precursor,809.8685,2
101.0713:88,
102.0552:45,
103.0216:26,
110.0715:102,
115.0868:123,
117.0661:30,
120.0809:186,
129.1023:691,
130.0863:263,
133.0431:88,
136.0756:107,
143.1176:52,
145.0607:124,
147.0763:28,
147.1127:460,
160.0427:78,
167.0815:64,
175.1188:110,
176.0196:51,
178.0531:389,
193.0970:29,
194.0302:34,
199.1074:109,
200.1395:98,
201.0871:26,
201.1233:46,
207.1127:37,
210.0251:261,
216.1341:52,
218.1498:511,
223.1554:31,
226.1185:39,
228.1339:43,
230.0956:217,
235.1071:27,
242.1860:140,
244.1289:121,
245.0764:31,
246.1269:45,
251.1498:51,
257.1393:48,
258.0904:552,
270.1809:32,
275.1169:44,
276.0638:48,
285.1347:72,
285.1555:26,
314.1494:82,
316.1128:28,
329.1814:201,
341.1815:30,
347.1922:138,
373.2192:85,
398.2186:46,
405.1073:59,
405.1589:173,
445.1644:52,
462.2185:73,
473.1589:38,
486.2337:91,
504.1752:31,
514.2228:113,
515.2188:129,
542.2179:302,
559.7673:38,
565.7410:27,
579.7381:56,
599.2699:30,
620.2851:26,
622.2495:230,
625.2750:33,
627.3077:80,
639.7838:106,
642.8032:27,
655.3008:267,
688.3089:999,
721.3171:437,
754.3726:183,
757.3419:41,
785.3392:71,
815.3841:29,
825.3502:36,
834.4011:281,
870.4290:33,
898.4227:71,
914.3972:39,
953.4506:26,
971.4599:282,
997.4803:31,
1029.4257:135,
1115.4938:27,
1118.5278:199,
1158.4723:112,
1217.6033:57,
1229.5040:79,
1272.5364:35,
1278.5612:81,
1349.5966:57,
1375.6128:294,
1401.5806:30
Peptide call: SGVPC(+57.02)FHIVC(+57.02)DEAK
Conf.: 99%
Mods: carbamidomethylation on C5 and carbamidomethylation on C10; Monoisotopic mass: 1617.7279 Da; Precursor error: -3.4 ppm; Matched intensity: 73%; Backbone bonds with an ion: 12 of 13; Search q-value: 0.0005; Observed mass: 1617.722 Da; Residues whose order the peaks leave open: S1-G2
Interpreted peaks:
102.0552 Imm-E
110.0715 Imm-H
117.0661 a2
120.0809 Imm-F
129.1023 y1-H2O
130.0863 y1-NH3
133.0431 Imm-C(cam)
145.0607 b2
147.1127 y1
200.1395 y2-H2O
201.0871 internal EA
201.1233 y2-NH3
216.1341 a3
218.1498 y2
223.1554 internal HI-CO
226.1185 b3-H2O
230.0956 internal PC(+57.02)-CO
244.1289 b3
245.0764 internal DE
251.1498 internal HI
257.1393 internal FH-CO
258.0904 internal PC(+57.02)
276.0638 internal C(+57.02)D
285.1347 internal FH
316.1128 internal DEA
329.1814 y3-H2O
341.1815 b4
347.1922 y3
398.2186 internal FHI
405.1073 internal C(+57.02)DE
405.1589 internal PC(+57.02)F
445.1644 internal C(+57.02)FH
462.2185 y4
486.2337 y8^2
504.1752 internal VC(+57.02)DE
542.2179 internal PC(+57.02)FH
559.7673 y9^2
622.2495 y5
639.7838 y10^2
655.3008 internal PC(+57.02)FHI
688.3089 y11^2
721.3171 y6
754.3726 internal PC(+57.02)FHIV
757.3419 y13-H2O^2
785.3392 b7
834.4011 y7
870.4290 a8
898.4227 b8
953.4506 y8-H2O
971.4599 y8
1118.5278 y9
1278.5612 y10
1375.6128 y11
1401.5806 b12

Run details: Origin (species): Macrostomum lignano. Conditions of this sample: strain: DV1; material: adhesive footprints. Digestion: trypsin. Recorded with HCD fragmentation (instrument: Q Exactive).